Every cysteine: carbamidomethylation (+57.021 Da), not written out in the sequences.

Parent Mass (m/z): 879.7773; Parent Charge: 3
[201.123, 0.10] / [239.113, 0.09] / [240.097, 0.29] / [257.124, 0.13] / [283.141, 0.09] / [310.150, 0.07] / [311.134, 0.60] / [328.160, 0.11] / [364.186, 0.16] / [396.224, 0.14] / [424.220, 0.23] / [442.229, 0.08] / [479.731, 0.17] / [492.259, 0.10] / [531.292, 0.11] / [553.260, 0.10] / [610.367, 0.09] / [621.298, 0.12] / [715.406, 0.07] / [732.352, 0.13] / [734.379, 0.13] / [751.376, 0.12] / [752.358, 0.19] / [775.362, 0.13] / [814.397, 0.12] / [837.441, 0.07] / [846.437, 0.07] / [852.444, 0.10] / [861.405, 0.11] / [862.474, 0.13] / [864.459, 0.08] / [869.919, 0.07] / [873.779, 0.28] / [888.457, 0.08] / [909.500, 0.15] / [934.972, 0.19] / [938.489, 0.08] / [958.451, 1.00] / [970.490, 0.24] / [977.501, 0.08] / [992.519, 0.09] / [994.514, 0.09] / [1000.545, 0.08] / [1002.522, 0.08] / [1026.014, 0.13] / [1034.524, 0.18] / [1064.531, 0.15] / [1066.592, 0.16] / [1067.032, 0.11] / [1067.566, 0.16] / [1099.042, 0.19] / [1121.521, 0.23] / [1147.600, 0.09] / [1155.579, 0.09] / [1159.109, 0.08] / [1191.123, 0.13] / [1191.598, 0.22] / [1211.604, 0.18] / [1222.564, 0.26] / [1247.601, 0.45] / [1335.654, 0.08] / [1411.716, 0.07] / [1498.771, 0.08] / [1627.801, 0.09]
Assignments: 492.26 = y4, 621.30 = y5 +E, 734.38 = y6 +L, 862.47 = y7 +K, 977.50 = y8 +D, 1064.53 = y9 +S, 1211.60 = y10 +F, 1411.72 = y12 +SL, 1498.77 = y13 +S, 1627.80 = y14 +E, 814.40 = y14++, 934.97 = y16++ +LQ, 970.49 = y17++ +A, 1034.52 = y18++ +Q, 1099.04 = y19++ +E, 1155.58 = y20++ +L, 1191.12 = y21++ +A, 257.12 = b2 +QQ, 328.16 = b3 +A, 1147.60 = y10-CH4SO, 869.92 = y15-NH3++, 938.49 = y17-CH4SO++, 1002.52 = y18-CH4SO++, 1026.01 = y18-NH3++, 239.11 = b2-H2O, 240.10 = b2-NH3, 310.15 = b3-H2O, 311.13 = b3-NH3, 424.22 = b4-NH3, 553.26 = b5-NH3, 751.38 = b7-H2O, 752.36 = b7-NH3, 864.46 = b8-H2O, 992.52 = b9-H2O, 873.78 = prec-H2O+++, 201.12 = int SL, 442.23 = int QALE
Possible sequences: {"QQALEQALQESSLFSDKLEGM[Oxidation]LR": "99%"}
Formula: C112H185N31O40S
Calculated mass: 2636.3116 Da
Mass error: -0.6 ppm
Matched intensity: 54%
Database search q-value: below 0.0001
Protein match: Microtubule-actin cross-linking factor 1 (A0A7M7Q4I4)
Protein's organism: Nasonia vitripennis
Precursor neutral mass: 2636.310 Da

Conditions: The sample analysed here came from Nasonia vitripennis. Protein digestion was performed with trypsin. For these measurements the instrument was Q Exactive HF.